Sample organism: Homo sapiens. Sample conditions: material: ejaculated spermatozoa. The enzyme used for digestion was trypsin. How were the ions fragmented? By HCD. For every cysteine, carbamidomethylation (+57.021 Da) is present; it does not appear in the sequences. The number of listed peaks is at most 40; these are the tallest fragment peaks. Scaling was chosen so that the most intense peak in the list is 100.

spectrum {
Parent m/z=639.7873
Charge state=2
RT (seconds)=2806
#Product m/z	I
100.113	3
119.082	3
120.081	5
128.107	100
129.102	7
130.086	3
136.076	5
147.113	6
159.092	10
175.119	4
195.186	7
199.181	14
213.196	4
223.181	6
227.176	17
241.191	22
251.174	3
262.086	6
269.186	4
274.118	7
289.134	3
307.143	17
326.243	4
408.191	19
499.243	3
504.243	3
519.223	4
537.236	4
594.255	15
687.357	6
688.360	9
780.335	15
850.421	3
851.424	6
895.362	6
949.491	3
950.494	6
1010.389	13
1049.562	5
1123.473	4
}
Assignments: y1 +K (147.113) | y2 +C (307.143) | y3 +T (408.191) | y4 +E (537.236) | y5 +G (594.255) | y6 +W (780.335) | y7 +D (895.362) | y8 +D (1010.389) | y9 +L (1123.473) | b2 +[Acetyl]-IL (269.186) | b4 +DD (499.243) | y1-H2O (129.102) | y1-NH3 (130.086) | y2-H2O (289.134) | y4-H2O (519.223) | b2-H2O (251.174) | a1 (128.107) | a2 (241.191) | int. TC (262.086) | W immonium (159.092)
Likeliest peptide: [Acetyl]-ILDDWGETCK
Probability: 99%
Modifications: acetylation on the N-terminus; Calculated mass: 1277.5598 Da; Mass error: +0.2 ppm; Share of listed intensity explained: 69%; Protein: Mesencephalic astrocyte-derived neurotrophic factor (MANF, P55145)